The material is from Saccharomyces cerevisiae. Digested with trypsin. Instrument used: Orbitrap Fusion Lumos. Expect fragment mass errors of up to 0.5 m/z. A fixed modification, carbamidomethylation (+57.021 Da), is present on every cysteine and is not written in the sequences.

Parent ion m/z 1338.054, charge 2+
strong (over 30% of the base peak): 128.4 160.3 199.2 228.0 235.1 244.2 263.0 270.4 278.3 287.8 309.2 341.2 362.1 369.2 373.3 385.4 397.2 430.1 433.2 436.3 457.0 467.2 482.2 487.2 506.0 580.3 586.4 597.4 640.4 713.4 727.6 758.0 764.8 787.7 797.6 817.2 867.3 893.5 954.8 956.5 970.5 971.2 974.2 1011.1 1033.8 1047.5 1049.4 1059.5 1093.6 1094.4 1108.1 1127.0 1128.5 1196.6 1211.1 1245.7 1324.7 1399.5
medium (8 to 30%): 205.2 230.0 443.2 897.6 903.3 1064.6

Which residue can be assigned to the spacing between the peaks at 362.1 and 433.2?
The distance between the peaks is 71.1, which fits the residue mass of alanine (A), 71.0.

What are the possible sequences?
* DFVALS[Phospho]DDEDEDGKQNCAVGGPEK (0.99)

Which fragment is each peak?
| m/z | ion |
|---|---|
| 235.1 | a2 |
| 263.0 | b2 |
| 362.1 | b3 |
| 373.3 | y3 |
| 430.1 | y4 |
| 433.2 | b4 |
| 487.2 | y5 |
| 586.4 | y6 |
| 713.4 | b6 |
| 817.2 | y8 |
| 1059.5 | y10 |

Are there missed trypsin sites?
Missed cleavage count: 1; located after K14.